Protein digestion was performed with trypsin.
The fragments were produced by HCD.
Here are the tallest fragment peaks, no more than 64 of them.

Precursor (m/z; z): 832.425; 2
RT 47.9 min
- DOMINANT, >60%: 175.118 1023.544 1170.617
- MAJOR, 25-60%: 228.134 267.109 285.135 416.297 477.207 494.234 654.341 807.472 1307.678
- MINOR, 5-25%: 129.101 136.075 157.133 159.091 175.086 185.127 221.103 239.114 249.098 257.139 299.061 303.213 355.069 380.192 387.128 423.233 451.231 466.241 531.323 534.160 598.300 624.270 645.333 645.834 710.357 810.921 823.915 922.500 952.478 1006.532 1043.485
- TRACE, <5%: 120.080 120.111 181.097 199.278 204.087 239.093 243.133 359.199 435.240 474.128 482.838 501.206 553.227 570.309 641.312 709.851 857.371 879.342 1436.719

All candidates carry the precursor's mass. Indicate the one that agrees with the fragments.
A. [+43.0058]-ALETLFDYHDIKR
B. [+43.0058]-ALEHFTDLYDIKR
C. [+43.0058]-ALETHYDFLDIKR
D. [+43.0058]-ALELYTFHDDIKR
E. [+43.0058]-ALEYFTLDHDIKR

Best fit: B

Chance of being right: 0.99
Peak annotations:
| m/z | ion |
|---|---|
| 1023.544 | y8 |
| 1170.617 | y9 |
| 175.118 | y1 |
| 416.297 | y3 |
| 807.472 | y6 |
| 1307.678 | y10 |
| 267.109 | int EH |
| 285.135 | int HF |
| 654.341 | y10++ |
| 228.134 | b2 |
| 494.234 | b4 |
| 922.500 | y7 |
| 257.139 | int HF-CO |
| 249.098 | int EH-H2O |
| 710.357 | y11-NH3++ |
| 645.834 | y10-NH3++ |
| 823.915 | prec-NH3++ |
| 466.241 | a4 |
| 1006.532 | y8-NH3 |
| 531.323 | y4 |
| 645.333 | y10-H2O++ |
| 380.192 | int LEH |
| 136.075 | Y immonium |
| 303.213 | y2 |
| 239.114 | int EH-CO |
| 857.371 | b7 |
| 1436.719 | y11 |
| 709.851 | y11-H2O++ |
| 641.312 | b5 |
| 501.206 | int HFTD |
| 243.133 | int LE |
| 120.080 | F immonium |